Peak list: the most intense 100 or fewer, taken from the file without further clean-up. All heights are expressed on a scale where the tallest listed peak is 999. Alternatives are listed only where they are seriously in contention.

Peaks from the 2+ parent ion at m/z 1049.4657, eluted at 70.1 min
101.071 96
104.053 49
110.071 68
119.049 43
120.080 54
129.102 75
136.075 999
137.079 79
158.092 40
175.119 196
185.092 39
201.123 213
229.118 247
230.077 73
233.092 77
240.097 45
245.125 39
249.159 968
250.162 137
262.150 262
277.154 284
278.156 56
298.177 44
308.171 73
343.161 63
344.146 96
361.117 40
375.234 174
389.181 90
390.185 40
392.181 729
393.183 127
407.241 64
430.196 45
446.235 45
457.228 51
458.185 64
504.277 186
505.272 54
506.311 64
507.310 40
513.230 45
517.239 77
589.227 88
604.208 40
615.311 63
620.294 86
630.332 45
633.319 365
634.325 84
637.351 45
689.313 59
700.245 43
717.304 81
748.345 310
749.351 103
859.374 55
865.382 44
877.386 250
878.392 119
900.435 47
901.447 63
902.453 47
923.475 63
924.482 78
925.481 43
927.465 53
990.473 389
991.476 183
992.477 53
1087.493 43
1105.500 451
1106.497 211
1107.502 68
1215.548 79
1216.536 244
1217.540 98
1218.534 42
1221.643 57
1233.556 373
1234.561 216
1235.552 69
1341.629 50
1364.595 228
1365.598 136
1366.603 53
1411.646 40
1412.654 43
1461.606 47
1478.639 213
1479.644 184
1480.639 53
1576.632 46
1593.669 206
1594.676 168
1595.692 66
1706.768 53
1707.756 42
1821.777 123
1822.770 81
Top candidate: YIDLDNMQDLEDEEISR
Confidence in the match: 99%
Modifications: none
Chemical formula: C87H136N22O36S
Calculated monoisotopic mass: 2096.9208 Da
Precursor error: -1.9 ppm
Explained intensity: 83%
Order not shown by the fragments: Y1-I2
Ion assignments:
| m/z | ion |
|---|---|
| 101.071 | imm(Q) |
| 104.053 | imm(M) |
| 136.075 | imm(Y) |
| 137.079 | imm(Y) iso1 |
| 158.092 | y1-NH3 |
| 175.119 | y1 |
| 201.123 | int IS |
| 229.118 | int ID |
| 230.077 | int DN |
| 245.125 | y2-NH3 |
| 249.159 | a2 |
| 250.162 | a2 iso1 |
| 262.150 | y2 |
| 277.154 | b2 |
| 278.156 | b2 iso1 |
| 343.161 | int LDN |
| 344.146 | int DLD |
| 361.117 | int DNM |
| 375.234 | y3 |
| 392.181 | b3 |
| 393.183 | b3 iso1 |
| 457.228 | int IDLD |
| 458.185 | int DLDN |
| 504.277 | y4 |
| 615.311 | y5-H2O |
| 620.294 | b5 |
| 633.319 | y5 |
| 634.325 | y5 iso1 |
| 717.304 | b6-NH3 |
| 748.345 | y6 |
| 749.351 | y6 iso1 |
| 859.374 | y7-H2O |
| 865.382 | b7 |
| 877.386 | y7 |
| 878.392 | y7 iso1 |
| 990.473 | y8 |
| 991.476 | y8 iso1 |
| 992.477 | y8 iso2 |
| 1087.493 | y9-H2O |
| 1105.500 | y9 |
| 1106.497 | y9 iso1 |
| 1107.502 | y9 iso2 |
| 1215.548 | y10-H2O |
| 1216.536 | y10-NH3 |
| 1217.540 | y10-NH3 iso1 |
| 1218.534 | y10-NH3 iso2 |
| 1233.556 | y10 |
| 1234.561 | y10 iso1 |
| 1364.595 | y11 |
| 1365.598 | y11 iso1 |
| 1366.603 | y11 iso2 |
| 1461.606 | y12-NH3 |
| 1478.639 | y12 |
| 1479.644 | y12 iso1 |
| 1480.639 | y12 iso2 |
| 1576.632 | b13-H2O |
| 1593.669 | y13 |
| 1594.676 | y13 iso1 |
| 1595.692 | y13 iso2 |
| 1821.777 | y15 |
| 1822.770 | y15 iso1 |

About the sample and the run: The origin of the sample is Drosophila melanogaster. For digestion, trypsin was used. Fragment spectra were generated by HCD and measured on Q Exactive.